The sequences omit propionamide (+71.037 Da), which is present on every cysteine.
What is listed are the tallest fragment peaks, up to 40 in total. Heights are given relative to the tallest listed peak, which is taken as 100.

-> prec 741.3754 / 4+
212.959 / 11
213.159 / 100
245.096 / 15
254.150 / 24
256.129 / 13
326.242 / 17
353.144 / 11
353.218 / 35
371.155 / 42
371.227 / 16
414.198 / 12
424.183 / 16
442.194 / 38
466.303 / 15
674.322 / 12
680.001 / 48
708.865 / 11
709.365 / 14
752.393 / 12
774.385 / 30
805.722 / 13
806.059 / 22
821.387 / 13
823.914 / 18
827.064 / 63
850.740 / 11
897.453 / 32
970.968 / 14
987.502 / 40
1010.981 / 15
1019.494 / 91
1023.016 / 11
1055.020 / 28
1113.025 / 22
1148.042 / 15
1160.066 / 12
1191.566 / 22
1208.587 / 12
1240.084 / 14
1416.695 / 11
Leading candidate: VIISAPSADAPM[Oxidation]FVMGVNHEKYNNTLK [confident]
Bond coverage: 14 of 26; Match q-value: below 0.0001; Order not fixed by the main ion series: V1-I2, A8-D9, G16-K21, Y22-K27
Fragment matches: 213.159 -> b2, 245.096 -> internal PM[Oxidation], 256.129 -> internal SAP, 326.242 -> b3, 371.155 -> internal PSAD, 442.194 -> internal PSADA, 466.303 -> b5-H2O, 680.001 -> y17³⁺, 708.865 -> y12²⁺, 709.365 -> y12²⁺ M+1, 752.393 -> y6, 774.385 -> y13²⁺, 823.914 -> y14²⁺, 827.064 -> y22³⁺, 850.740 -> y23³⁺, 897.453 -> y15²⁺, 970.968 -> y16²⁺, 987.502 -> y17-CH4SO²⁺, 1010.981 -> y17-NH3²⁺, 1019.494 -> y17²⁺, 1023.016 -> y18-CH4SO²⁺, 1055.020 -> y18²⁺, 1148.042 -> y20²⁺, 1191.566 -> y21²⁺, 1240.084 -> y22²⁺

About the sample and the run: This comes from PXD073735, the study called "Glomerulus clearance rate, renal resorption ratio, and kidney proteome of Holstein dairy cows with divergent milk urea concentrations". Biological source: Bos taurus. Conditions of this sample: strain: German Holstein; material: kidney cortex and medulla; medium: total mixed ration, 15% crude protein. Digestion: trypsin. The peptides were measured on Q Exactive HF.